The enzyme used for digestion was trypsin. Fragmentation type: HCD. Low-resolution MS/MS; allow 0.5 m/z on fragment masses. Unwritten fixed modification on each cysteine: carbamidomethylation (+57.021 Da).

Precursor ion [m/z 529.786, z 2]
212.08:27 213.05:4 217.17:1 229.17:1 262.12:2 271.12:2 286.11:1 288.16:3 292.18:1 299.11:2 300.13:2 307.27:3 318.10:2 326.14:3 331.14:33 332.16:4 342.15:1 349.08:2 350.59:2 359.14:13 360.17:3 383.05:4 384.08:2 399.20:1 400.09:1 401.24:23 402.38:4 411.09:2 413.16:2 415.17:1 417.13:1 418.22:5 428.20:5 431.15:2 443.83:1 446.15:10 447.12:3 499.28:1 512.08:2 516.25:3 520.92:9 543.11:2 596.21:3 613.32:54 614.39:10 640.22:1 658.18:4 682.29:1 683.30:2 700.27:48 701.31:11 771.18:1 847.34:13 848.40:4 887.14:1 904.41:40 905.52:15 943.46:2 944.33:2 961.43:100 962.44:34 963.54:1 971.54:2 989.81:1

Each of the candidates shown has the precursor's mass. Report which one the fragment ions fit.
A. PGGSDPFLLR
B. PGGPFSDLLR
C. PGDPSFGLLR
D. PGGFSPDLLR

Option D.

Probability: 0.99
Fragment annotation:
961.43: y9
613.32: y5
700.27: y6
904.41: y8
962.44: y9 iso1
331.14: a4
212.08: b3
401.24: y3
905.52: y8 iso1
847.34: y7
359.14: b4
701.31: y6 iso1
614.39: y5 iso1
446.15: b5
520.92: prec-H2O²⁺
418.22: a5
428.20: b5-H2O
848.40: y7 iso1
658.18: b7
402.38: y3 iso1
307.27: y5²⁺
516.25: y4
596.21: y5-NH3
288.16: y2
360.17: b4 iso1
447.12: b5 iso1
943.46: y9-H2O
271.12: y2-NH3
944.33: y9-H2O iso1